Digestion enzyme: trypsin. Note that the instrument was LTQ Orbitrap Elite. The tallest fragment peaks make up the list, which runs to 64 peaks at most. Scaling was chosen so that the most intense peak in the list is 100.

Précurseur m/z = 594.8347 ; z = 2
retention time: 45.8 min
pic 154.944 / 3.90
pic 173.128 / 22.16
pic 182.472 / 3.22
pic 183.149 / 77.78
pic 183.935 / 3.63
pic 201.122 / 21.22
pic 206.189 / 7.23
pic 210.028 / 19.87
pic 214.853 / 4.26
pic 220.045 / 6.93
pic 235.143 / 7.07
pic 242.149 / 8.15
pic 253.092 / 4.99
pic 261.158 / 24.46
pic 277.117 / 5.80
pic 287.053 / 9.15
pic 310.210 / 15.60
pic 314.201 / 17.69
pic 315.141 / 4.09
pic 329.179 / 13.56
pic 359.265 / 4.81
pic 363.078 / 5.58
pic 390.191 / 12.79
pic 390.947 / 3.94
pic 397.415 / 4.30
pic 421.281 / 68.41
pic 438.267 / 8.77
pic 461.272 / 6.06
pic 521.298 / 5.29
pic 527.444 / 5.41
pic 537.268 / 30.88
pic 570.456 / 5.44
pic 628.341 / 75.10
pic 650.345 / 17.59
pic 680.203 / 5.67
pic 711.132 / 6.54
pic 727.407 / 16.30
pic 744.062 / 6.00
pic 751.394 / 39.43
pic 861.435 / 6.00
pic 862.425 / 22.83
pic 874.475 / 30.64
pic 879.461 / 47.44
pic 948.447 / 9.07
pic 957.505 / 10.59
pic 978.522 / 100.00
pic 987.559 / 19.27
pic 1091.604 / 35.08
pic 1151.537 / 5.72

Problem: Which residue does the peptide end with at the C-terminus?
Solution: That is lysine (K).

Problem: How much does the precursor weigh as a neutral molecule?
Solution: 1187.655 Da. Working: subtract the proton mass 1.00728 from the m/z, then multiply by 2.

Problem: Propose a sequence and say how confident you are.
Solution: PLVQTIFEGGK - 0.99

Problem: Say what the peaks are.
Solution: [(261.158, "y3"), (390.191, "y4"), (537.268, "y5"), (650.345, "y6"), (751.394, "y7"), (879.461, "y8"), (978.522, "y9"), (1091.604, "y10"), (310.210, "b3"), (438.267, "b4"), (861.435, "y8-18"), (862.425, "y8-17"), (521.298, "b5-18"), (183.149, "a2"), (277.117, "internal-FE"), (329.179, "internal-VQT")]

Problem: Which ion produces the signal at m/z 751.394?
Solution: m/z 751.394: y7, the last 7 residues (TIFEGGK), charge 1+.

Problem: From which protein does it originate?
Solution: Kinesin-like protein KIF2C (Kif2c, Q62909, Rattus norvegicus), residues 277 to 287.

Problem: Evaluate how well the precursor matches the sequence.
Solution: From the calculated m/z, 594.8348, an error of -0.1 ppm follows.